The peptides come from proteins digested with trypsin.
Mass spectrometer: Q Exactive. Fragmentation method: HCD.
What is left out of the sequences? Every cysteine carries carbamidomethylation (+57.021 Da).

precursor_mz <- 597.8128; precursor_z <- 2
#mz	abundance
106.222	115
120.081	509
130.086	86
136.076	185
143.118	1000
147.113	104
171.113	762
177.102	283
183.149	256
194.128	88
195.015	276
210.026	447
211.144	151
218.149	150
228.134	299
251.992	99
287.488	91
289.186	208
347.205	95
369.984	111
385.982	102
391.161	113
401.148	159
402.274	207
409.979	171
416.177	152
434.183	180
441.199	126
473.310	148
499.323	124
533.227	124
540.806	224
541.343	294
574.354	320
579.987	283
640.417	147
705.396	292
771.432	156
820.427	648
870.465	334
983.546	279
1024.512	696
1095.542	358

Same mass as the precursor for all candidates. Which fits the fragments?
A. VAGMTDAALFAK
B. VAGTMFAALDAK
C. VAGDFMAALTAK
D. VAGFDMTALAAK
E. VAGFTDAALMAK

The answer is D.

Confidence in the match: high
Fragment assignments: 120.081 = imm(F); 130.086 = y(1)-17; 143.118 = a(2); 147.113 = y(1); 171.113 = b(2); 218.149 = y(2); 228.134 = b(3); 289.186 = y(3); 391.161 = internal AGFD; 402.274 = y(4); 473.310 = y(5); 574.354 = y(6); 705.396 = y(7); 820.427 = y(8); 1024.512 = y(10); 1095.542 = y(11)
Looks chimeric with: LPLDDVPAVVR/2 at m/z 597.35, with 211.144 = b(2); 541.343 = y(5); 640.417 = y(6); 870.465 = y(8); 983.546 = y(9)